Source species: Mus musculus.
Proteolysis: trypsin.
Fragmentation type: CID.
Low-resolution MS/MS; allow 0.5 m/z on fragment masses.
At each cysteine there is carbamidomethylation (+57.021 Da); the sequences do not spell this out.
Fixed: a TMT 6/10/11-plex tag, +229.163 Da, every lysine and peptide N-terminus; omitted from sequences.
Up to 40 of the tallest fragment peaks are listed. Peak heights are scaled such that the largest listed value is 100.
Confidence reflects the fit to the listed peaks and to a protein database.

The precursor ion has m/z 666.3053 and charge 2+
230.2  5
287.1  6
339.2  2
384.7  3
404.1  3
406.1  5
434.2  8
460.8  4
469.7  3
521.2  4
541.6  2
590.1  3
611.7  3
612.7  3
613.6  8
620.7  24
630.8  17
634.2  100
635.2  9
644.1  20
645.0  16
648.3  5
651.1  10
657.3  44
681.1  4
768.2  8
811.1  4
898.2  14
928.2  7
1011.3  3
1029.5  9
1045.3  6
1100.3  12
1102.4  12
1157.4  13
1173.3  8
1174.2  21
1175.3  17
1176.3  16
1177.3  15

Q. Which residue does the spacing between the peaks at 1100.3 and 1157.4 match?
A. The residue matching the gap of 57.1 is glycine (G), residue mass 57.0.

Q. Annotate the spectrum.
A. y4 (404.1), y6 (651.1), y7 (811.1), y8 (898.2), y9 (1045.3), b1 (287.1), b2 (434.2), b3 (521.2), b4 (681.1), b5 (768.2), b6 (928.2), b8 (1100.3), b9 (1157.4), y6-NH3 (634.2), b7-H2O (1011.3), a2 (406.1), prec-H2O++ (657.3), y6-NH3 iso1 (635.2)

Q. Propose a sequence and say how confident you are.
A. GFSCSCTAGR (confidence 99%)

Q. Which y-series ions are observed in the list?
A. y4, y6, y7, y8 and y9.

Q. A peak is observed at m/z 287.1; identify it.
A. m/z: 287.1 | Ion: b1 | Description: the first residue (G), charge 1+

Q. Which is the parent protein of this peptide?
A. Agrin (Agrn, A2ASQ1), residues 1234 to 1243.